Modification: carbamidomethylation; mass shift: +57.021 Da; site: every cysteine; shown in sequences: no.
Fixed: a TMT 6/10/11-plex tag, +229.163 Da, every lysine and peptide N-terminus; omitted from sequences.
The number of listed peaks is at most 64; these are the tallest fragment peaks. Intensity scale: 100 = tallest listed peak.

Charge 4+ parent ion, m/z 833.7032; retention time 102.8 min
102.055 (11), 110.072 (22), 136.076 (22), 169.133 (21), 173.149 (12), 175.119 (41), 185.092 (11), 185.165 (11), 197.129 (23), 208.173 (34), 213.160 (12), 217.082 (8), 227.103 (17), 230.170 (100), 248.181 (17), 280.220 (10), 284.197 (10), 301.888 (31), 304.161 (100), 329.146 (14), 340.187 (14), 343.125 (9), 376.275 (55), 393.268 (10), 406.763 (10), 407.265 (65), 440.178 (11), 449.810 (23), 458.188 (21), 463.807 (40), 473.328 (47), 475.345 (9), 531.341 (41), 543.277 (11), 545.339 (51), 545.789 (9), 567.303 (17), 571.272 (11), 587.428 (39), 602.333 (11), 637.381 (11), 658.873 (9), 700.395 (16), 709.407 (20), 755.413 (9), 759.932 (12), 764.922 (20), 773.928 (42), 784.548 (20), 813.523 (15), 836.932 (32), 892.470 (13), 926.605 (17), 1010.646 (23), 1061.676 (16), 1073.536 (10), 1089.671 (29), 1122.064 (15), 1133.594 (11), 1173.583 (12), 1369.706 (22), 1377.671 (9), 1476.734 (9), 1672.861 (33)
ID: KPELYPSGSEIPVVEDEEKVDER (confident)
Formula: C139[13C]12H242N31[15N]3O49
Mass error: +1.0 ppm
Backbone bonds with an ion: 14 of 22
Protein match: Supervillin (Svil, E9Q3Z5)
Species: Mus musculus
Order not fixed by the main ion series: P2-E3, G8-S9, P12-V13, E15-D16, E17-D21
Fragment matches:
175.12  y1
304.16  y2
1133.59  y7
567.30  y7++
1377.67  y9
1476.73  y10
1672.86  y12
836.93  y12++
1073.54  y17++
1122.06  y18++
587.43  b1
813.52  b3
407.27  b3++
926.61  b4
463.81  b4++
1089.67  b5
545.34  b5++
637.38  b7++
709.41  b9++
773.93  b10++
700.40  b9-H2O++
764.92  b10-H2O++
1061.68  a5
169.13  int PV-CO
185.09  int PS
197.13  int PV
217.08  int SE
227.10  int PE
329.15  int PSGS
340.19  int PEL
458.19  int PSGSE
571.27  int PSGSEI
102.06  Imm-E
136.08  Imm-Y
230.17  whole tag

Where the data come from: In terms of species, the sample is from Mus musculus. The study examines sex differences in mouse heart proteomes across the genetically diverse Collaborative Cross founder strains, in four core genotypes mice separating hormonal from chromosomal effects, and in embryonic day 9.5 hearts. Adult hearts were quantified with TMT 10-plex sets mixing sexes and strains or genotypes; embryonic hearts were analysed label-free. Sample conditions: material: heart; mixed conditions: sexes and strains or genotypes in one TMT set; fraction: 3. Enzyme used for proteolysis: trypsin. Recorded with HCD fragmentation (instrument: Q Exactive HF).